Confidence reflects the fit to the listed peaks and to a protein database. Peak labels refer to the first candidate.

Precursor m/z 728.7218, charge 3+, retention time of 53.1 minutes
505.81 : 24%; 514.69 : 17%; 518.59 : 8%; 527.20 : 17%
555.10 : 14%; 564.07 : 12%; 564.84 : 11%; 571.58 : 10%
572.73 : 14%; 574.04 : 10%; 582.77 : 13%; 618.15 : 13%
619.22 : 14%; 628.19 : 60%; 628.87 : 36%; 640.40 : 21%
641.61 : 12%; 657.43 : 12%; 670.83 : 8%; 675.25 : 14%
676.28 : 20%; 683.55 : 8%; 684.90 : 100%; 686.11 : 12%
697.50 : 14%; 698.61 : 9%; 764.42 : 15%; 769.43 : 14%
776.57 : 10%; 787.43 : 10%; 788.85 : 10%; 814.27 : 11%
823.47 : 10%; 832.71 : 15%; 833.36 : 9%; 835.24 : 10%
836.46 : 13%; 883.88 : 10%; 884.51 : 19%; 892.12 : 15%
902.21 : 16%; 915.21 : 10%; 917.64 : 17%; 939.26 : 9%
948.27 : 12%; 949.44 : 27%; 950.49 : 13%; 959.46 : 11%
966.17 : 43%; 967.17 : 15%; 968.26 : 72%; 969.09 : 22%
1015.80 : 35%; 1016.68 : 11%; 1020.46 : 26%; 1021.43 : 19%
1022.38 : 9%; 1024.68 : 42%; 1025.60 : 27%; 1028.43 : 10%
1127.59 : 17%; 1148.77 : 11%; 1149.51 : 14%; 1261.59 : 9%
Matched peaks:
mz,ion
968.26,y16^2
966.17,b16^2
1024.68,y17^2
1015.80,b17^2
949.44,y7
1020.46,y8
1021.43,y8 isotope
917.64,y15^2
764.42,y12^2
832.71,y13^2
675.25,y5
582.77,b10^2
950.49,y7 isotope
657.43,b6
776.57,b7-18
835.24,y6
1261.59,y10
Candidate sequences:
1. K(+8.01)LTGIK(+8.01)HELQANC(+57.02)YEEVK(+8.01): very strong
Mods: a heavy SILAC label on K1, a heavy SILAC label on K6, carbamidomethylation on C13 and a heavy SILAC label on K18
Elemental formula: C76[13C]18H154N20[15N]6O30S
Calculated monoisotopic mass: 2183.1471 Da
Precursor error: -1.6 ppm
From protein: Cofilin-1 (CFL1, P23528)
Residues: 127-144
Protein's organism: Homo sapiens
Precursor neutral mass: 2183.144 Da
Residues whose order the peaks leave open: G4-I5, H7-E8, L9-Q10, Y14-E16

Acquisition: Species sampled: Homo sapiens. Conditions of this sample: strain: RPE-1; material: cell lysate; extract: GFP nanotrap immunoprecipitation; silac channels: GFP (light), GFP-SNX3 (medium), GFP-SNX12 (heavy). Digest: trypsin. The fragmentation method was CID, and the measurements were made on LTQ Orbitrap Velos. Low-resolution MS/MS; allow 0.5 m/z on fragment masses.